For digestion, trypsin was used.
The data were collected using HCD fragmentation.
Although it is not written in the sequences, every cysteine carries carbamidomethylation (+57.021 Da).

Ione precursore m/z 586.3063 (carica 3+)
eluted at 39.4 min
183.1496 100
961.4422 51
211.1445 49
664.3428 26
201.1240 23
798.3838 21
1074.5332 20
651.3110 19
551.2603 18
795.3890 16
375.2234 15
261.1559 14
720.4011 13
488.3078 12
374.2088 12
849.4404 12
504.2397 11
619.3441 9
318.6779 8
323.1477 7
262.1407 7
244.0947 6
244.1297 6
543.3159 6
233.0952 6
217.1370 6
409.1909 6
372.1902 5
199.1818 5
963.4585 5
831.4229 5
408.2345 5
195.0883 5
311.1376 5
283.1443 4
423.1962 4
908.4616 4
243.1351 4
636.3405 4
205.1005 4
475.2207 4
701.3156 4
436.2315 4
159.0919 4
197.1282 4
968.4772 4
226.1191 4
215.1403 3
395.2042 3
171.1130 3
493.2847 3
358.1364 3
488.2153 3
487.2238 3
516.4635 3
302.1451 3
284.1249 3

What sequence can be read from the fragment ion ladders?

The uncharged mass of the precursor at m/z 586.3063 (3+) is 1755.897 Da.

y series | from C-terminus | start H2O + H+ (19.018):
y2 262.1407: +243.1229 = possibly D + K, or R + S
y3 375.2234: +113.0827 = L/I
y4 488.3078: +113.0844 = L/I
y5 619.3441: +131.0363 = M
y6 720.4011: +101.0570 = T
y7 849.4404: +129.0393 = E
Between the last y ion and the whole peptide (MH+): 907.46 = unidentified residues

From the N-terminus, the b series, with one proton (1.007) as its origin:
b? 423.1962: +422.1889 = unidentified residues
b? 551.2603: +128.0641 = Q
b? 664.3428: +113.0825 = L/I
b? 795.3890: +131.0462 = M
b? 908.4616: +113.0726 = L/I

Result: [422.1889]QLMLETMLL[243.1229], incomplete where a mass is shown. L stands for leucine or isoleucine, which have the same mass.

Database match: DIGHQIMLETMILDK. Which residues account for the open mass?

DIGH weighs 422.191, for the gap of 422.1889.
DK weighs 243.122, for the gap of 243.1229.
Peptide mass: 1755.890 Da (calculated).

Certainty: high, 99%
Labelled peaks:
201.1240: a2
244.1297: y2-H2O
262.1407: y2
323.1477: int. GHQ
375.2234: y3
395.2042: a4
423.1962: b4
436.2315: int. IGHQ
475.2207: int. MLET
488.3078: y4
551.2603: b5
619.3441: y5
664.3428: b6
720.4011: y6
795.3890: b7
831.4229: y7-H2O
849.4404: y7
908.4616: b8